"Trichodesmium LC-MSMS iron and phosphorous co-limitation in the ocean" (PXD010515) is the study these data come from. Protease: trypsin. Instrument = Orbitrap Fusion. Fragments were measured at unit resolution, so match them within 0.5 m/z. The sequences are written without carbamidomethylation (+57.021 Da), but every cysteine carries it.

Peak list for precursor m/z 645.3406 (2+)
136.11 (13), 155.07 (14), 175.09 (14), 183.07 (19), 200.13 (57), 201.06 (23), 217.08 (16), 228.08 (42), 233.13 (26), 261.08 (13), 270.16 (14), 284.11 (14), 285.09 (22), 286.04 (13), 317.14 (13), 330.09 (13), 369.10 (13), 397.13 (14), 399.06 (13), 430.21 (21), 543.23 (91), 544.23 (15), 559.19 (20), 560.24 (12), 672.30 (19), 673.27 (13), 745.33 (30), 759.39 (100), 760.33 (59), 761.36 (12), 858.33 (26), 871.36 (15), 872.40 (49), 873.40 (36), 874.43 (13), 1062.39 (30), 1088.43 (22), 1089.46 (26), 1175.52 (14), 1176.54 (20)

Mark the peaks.
200.13: a2; 228.08: b2; 285.09: b3; 317.14: y3; 330.09: y6 2+; 430.21: y8 2+; 543.23: y5; 544.23: y5 iso1; 745.33: y7; 858.33: y8; 1062.39: y10; 1175.52: y11

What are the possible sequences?
NLGFISDPEGIK
Estimated probability: 99%